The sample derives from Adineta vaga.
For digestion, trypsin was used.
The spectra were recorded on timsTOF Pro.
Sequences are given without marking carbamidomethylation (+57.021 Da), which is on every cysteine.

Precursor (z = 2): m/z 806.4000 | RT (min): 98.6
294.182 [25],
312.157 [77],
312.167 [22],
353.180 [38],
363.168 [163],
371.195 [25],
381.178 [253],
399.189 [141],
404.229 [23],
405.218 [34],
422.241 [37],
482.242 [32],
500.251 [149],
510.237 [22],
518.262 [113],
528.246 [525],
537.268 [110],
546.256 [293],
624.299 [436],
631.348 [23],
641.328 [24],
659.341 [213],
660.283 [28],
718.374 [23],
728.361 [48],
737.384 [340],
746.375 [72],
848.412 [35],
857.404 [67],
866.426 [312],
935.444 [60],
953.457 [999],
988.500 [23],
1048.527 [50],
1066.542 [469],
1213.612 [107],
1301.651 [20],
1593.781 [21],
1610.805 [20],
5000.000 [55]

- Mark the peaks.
  294.182 y2
422.241 y3
537.268 y4
624.299 y5
737.384 y6
866.426 y7
953.457 y8
1066.542 y9
1213.612 y10
312.157 b3
399.189 b4
546.256 b5
659.341 b6
746.375 b7
988.500 b9
404.229 y3-18
405.218 y3-17
848.412 y7-18
935.444 y8-18
1048.527 y9-18
381.178 b4-18
528.246 b5-18
641.328 b6-18
728.361 b7-18
857.404 b8-18
371.195 a4
518.262 a5
631.348 a6
718.374 a7

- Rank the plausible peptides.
  (pyro)-QISSFLSEISDQFK (confidence 0.99)

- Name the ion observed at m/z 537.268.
  The ion observed at m/z 537.268 is y4. It represents the last 4 residues (DQFK), charge 1+.

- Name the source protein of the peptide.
  Coatomer subunit gamma (EDS130_LOCUS15192, A0A814HAJ5, Adineta ricciae), residues 369 to 382 (not unique: other genes encoding it, 11).